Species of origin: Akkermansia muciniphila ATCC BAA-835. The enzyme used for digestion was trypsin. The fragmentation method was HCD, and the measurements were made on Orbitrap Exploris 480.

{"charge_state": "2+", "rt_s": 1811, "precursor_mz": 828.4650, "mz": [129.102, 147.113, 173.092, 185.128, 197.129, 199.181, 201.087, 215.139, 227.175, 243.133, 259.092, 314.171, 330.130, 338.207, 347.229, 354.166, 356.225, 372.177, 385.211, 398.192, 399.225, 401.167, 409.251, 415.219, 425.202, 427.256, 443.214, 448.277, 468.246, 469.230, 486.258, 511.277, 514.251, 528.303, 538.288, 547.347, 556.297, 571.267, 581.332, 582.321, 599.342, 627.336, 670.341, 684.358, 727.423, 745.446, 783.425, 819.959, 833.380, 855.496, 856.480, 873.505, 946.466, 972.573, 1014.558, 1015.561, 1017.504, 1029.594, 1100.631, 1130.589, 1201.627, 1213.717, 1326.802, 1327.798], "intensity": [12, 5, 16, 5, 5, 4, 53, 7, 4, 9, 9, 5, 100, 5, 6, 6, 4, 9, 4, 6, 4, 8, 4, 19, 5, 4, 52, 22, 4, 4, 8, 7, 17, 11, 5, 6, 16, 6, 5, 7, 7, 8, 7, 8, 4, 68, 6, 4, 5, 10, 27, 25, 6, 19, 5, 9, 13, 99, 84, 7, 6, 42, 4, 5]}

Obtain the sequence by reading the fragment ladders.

Precursor m/z 828.4650, charge 2+, neutral mass 1654.915 Da.

Reading the y ions from the C-terminus, with water plus a proton (19.018) as the start:
y1 147.113: +128.095 = K
y3 347.229: +200.116 = a gap that may be L/I + S, or T + V (this step gives no order)
y4 448.277: +101.048 = T
y5 547.347: +99.070 = V
y7 745.446: +198.099 = a gap that may be P + T (this step gives no order)
y8 873.505: +128.059 = Q
y9 972.573: +99.068 = V
y10 1029.594: +57.021 = G
y11 1100.631: +71.037 = A
y12 1213.717: +113.086 = L/I
y13 1326.802: +113.085 = L/I
Between the last y ion and the whole peptide (MH+): 329.12 = a gap that this step does not resolve

The b ladder begins at 1.007 (a proton) and is read from the N-terminus:
b2 201.087: +200.080 = a gap that may be A + E, or C + P (this step gives no order)
b3 330.130: +129.043 = E
b4 443.214: +113.084 = L/I
b5 556.297: +113.083 = L/I
b6 627.336: +71.039 = A
b7 684.358: +57.022 = G
b8 783.425: +99.067 = V

What the steps support is [200.080 Da]ELLAGVQ[198.099 Da]VT[200.116 Da]K; they leave the rest open. Any L could be I.

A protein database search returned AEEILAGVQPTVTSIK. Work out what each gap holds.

Gap 200.080 -> AE (200.080)
Gap 198.099 -> PT (198.100)
Gap 200.116 -> SI (200.116)
The peptide's calculated mass is 1654.914 Da.

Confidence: secure
Interpreted peaks:
129.102: y1-H2O
147.113: y1
173.092: a2
185.128: LA internal
199.181: IL-CO internal
201.087: b2
215.139: EI-CO internal
227.175: IL internal
243.133: EI internal
259.092: EE internal
330.130: b3
347.229: y3
354.166: EEI-H2O internal
372.177: EEI internal
399.225: PTVT internal
415.219: a4
425.202: b4-H2O
427.256: EILA internal
443.214: b4
448.277: y4
486.258: PTVTS internal
528.303: a5
538.288: b5-H2O
547.347: y5
556.297: b5
599.342: a6
627.336: b6
684.358: b7
745.446: y7
783.425: b8
819.959: precursor-NH3 2+
855.496: y8-H2O
856.480: y8-NH3
873.505: y8
972.573: y9
1029.594: y10
1100.631: y11
1213.717: y12
1326.802: y13
1327.798: y13 isotope